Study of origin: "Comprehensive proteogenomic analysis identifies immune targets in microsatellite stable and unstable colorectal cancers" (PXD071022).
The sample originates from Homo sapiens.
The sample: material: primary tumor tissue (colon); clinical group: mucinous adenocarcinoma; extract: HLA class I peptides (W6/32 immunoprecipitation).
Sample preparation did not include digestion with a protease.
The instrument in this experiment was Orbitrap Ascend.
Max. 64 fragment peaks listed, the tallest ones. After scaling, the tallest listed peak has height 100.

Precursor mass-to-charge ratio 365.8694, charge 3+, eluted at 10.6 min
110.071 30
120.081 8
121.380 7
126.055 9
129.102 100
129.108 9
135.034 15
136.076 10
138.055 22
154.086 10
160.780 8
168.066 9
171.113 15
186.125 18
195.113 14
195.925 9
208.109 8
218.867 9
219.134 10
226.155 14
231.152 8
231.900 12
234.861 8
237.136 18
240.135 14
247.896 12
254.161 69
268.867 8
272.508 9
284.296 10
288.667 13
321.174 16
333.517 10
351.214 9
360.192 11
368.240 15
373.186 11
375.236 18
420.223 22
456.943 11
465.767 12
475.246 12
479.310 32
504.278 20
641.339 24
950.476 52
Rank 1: KQPTHESRI
ID confidence: 99%
Next best: none
Elemental formula: C46H78N16O15; Calculated monoisotopic mass: 1094.5833 Da; Precursor error: +2.8 ppm; Explained intensity: 30%; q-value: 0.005; Protein match: Unconventional myosin-Id (MYO1D, O94832); Taxon: Homo sapiens; Neutral mass: 1094.586 Da; Order not shown by the fragments: K1-Q2, P3-T4, S7-I9
Identified fragments: Imm-H = 110.071 | b2-H2O++ = 120.081 | b2-NH3 = 240.135 | y5++ = 321.174 | precursor-NH3+++ = 360.192 | internal-ESR = 373.186 | y3 = 375.236 | y7++ = 420.223 | y8-H2O++ = 475.246 | y4 = 504.278 | y5 = 641.339 | y8-NH3 = 950.476